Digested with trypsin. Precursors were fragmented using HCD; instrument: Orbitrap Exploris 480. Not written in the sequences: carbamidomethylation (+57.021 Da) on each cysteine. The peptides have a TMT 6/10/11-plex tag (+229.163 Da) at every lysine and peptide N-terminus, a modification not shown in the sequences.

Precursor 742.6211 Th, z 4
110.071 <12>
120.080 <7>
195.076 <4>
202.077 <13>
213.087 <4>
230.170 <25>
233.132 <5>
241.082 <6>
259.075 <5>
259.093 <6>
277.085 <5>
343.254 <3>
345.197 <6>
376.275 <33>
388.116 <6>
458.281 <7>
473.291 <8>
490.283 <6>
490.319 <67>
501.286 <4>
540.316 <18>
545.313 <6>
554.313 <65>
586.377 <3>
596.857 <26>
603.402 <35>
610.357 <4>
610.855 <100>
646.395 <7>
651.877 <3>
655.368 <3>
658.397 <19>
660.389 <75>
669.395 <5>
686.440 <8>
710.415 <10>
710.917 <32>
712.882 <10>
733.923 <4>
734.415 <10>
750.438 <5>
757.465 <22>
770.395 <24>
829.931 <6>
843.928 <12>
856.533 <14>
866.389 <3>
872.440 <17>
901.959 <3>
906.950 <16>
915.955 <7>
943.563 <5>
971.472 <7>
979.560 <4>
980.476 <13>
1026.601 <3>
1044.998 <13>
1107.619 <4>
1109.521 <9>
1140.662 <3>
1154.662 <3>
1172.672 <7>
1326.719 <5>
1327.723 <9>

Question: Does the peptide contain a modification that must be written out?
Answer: Yes, this peptide carries oxidation on M19.

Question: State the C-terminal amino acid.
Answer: Residue: lysine (K).

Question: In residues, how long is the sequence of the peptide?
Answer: 22 residues.

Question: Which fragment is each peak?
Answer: immonium H = 110.07 | immonium F = 120.08 | intact tag = 230.17 | internal-EE-H2O = 241.08 | internal-EM(+15.99)-H2O = 259.08 | internal-EE = 259.09 | internal-EM(+15.99) = 277.09 | b(1) = 343.25 | y(1) = 376.28 | b(2) = 458.28 | y(2)-NH3 = 473.29 | y(2) = 490.32 | b(3) = 545.31 | y(3)-NH3 = 586.38 | y(3) = 603.40 | b(10)^2 = 655.37 | b(4) = 658.40 | y(4)-CH4SO = 686.44 | b(11)^2 = 712.88 | y(4) = 750.44 | b(5) = 757.47 | b(12)^2 = 770.40 | b(13)^2 = 843.93 | b(6) = 856.53 | b(14)^2 = 872.44 | b(15)-H2O^2 = 906.95 | b(15)^2 = 915.96 | b(7) = 943.56 | b(16)-H2O^2 = 971.47 | b(16)^2 = 980.48 | b(8)-H2O = 1026.60 | b(17)^2 = 1045.00 | b(18)^2 = 1109.52 | b(9)-H2O = 1154.66 | b(9) = 1172.67

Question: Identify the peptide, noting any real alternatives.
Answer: IDSIVVSTQHDDFGSEEEM(+15.99)LNK
Conf.: 99%
Next best: none

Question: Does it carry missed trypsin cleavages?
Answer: No site was missed.